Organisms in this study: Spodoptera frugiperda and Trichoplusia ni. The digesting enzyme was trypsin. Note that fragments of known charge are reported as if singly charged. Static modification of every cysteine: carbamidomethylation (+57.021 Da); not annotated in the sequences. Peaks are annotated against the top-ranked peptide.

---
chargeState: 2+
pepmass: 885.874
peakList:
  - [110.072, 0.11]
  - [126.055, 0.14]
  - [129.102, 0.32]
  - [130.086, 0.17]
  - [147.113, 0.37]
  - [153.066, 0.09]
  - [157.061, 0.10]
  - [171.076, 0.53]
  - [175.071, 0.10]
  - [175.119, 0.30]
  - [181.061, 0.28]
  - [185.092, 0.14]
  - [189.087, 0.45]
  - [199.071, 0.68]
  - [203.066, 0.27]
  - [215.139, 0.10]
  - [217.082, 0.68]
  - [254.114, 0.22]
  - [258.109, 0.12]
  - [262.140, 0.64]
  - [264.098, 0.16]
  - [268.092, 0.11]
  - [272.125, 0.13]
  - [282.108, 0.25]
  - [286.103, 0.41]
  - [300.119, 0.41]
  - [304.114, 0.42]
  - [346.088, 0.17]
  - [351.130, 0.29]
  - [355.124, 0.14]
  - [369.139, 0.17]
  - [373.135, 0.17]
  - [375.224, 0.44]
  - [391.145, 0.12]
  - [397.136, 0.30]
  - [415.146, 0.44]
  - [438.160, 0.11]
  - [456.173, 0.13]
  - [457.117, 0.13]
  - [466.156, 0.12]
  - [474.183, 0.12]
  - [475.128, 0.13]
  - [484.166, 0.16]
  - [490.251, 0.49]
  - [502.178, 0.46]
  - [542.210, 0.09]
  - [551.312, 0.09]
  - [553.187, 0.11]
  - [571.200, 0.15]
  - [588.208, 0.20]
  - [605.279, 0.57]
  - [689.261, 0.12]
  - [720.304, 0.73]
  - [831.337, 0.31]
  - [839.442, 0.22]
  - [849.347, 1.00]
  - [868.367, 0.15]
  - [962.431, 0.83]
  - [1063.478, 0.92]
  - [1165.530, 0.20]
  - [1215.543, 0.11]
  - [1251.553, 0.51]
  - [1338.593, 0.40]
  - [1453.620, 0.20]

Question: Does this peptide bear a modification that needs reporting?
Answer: Negative.

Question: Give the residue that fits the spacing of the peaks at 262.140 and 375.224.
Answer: Gap 113.084: leucine or isoleucine (L/I), residue mass 113.084.

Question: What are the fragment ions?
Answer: 129.102 y1-18, 130.086 y1-17, 147.113 y1, 157.061 internal SS-18, 175.071 internal SS, 189.087 a2, 199.071 b2-18, 203.066 internal DS, 215.139 internal TL, 217.082 b2, 262.140 y2, 286.103 internal STD-18, 300.119 b3-18, 304.114 internal STD, 346.088 internal DDD, 375.224 y3, 391.145 internal STDS, 415.146 b4-18, 475.128 internal EDDD, 490.251 y4, 502.178 b5-18, 605.279 y5, 720.304 y6, 831.337 y7-18, 849.347 y7, 962.431 y8, 1063.478 y9, 1251.553 y11, 1338.593 y12, 1453.620 y13

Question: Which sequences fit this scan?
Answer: ESTDSSTTLEDDDLDK (confident, 99%)

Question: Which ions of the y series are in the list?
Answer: y1, y2, y3, y4, y5, y6, y7, y8, y9, y11, y12 and y13.

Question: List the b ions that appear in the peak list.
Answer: b2.

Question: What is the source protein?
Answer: calcium/calmodulin-dependent protein kinase (LOC118261989, A0A2H1VUL8, Spodoptera frugiperda), residues 334 to 349; it is shared, with other genes numbering 1.